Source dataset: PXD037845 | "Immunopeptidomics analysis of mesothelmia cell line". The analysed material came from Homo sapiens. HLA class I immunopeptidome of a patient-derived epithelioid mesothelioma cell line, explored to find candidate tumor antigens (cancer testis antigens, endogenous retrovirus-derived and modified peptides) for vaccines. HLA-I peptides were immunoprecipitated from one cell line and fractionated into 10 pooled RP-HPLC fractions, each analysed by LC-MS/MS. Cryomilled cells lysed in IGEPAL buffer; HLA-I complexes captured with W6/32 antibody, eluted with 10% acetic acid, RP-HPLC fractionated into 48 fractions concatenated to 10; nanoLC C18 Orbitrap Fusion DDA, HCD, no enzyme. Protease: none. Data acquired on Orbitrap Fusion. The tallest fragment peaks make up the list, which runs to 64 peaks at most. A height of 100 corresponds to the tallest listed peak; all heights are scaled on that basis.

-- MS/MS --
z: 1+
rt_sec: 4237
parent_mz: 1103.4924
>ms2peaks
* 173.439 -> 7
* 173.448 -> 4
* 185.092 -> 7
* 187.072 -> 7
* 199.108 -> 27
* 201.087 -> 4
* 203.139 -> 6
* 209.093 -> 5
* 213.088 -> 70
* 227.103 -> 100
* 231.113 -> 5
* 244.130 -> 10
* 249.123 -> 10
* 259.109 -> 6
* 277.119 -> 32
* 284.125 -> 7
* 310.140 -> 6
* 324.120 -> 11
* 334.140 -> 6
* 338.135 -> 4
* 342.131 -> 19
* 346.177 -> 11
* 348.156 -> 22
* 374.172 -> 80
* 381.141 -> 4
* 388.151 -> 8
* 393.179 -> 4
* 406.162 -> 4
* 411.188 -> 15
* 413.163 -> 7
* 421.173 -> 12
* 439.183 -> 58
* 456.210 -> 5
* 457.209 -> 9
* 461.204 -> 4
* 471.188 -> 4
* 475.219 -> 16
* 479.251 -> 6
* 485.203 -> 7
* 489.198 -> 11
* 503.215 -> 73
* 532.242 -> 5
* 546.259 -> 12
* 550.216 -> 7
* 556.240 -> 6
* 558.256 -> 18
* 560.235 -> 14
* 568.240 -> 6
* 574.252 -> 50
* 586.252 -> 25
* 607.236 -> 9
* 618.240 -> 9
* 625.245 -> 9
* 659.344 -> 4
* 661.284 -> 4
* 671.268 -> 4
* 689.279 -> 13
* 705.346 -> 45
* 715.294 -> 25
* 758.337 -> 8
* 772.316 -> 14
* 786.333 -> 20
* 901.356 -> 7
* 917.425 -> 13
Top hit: GEPDPEFEAI
Probability: 90%
Not ruled out: none found
Elemental formula: C49H70N10O19
Monoisotopic mass: 1102.4819 Da
Precursor mass error: +2.9 ppm
Explained intensity: 12%
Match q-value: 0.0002
Protein match: Spectrin alpha chain, non-erythrocytic 1 (SPTAN1, Q13813)
Marked peaks: 203.14 -> y2, 479.25 -> y4, 705.35 -> y6, 917.43 -> y8, 187.07 -> b2, 284.13 -> b3, 625.25 -> b6, 772.32 -> b7, 901.36 -> b8, 607.24 -> b6-H2O